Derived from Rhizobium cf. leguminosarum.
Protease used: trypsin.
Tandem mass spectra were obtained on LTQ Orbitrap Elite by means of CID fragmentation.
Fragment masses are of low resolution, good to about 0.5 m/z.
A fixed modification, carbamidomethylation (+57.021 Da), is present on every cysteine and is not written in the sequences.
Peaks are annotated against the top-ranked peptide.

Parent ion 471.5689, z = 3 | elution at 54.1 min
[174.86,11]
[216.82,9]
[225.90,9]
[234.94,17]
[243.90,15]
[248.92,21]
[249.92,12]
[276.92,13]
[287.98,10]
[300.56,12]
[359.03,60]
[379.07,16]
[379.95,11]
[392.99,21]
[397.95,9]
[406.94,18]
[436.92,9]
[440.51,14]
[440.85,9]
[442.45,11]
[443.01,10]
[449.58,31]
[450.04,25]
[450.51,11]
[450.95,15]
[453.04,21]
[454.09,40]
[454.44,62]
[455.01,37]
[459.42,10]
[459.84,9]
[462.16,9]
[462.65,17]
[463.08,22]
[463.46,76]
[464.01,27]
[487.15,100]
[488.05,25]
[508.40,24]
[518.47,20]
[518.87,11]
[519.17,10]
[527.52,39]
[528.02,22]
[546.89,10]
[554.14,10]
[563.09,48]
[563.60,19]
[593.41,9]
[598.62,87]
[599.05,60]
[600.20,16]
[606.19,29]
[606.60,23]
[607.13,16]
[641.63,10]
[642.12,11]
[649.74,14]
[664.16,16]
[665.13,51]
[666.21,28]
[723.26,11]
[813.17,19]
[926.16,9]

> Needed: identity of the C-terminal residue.
Arginine, written R.

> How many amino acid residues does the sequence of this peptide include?
It has 12 residues.

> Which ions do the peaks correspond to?
- y3 +AIR, 359.03
- y4 +Q, 487.15
- y10(2+), 598.62
- b7, 813.17
- b8(2+) +L, 463.46
- b9(2+) +Q, 527.52
- b3 or y2, 287.98
- b10(2+) or y9(2+), 563.09
- y4 13C, 488.05

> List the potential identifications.
DTACHDLLQAIR, almost certain

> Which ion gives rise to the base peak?
Ion y4 is the peak at m/z 487.15: the last 4 residues (QAIR), charge 1+.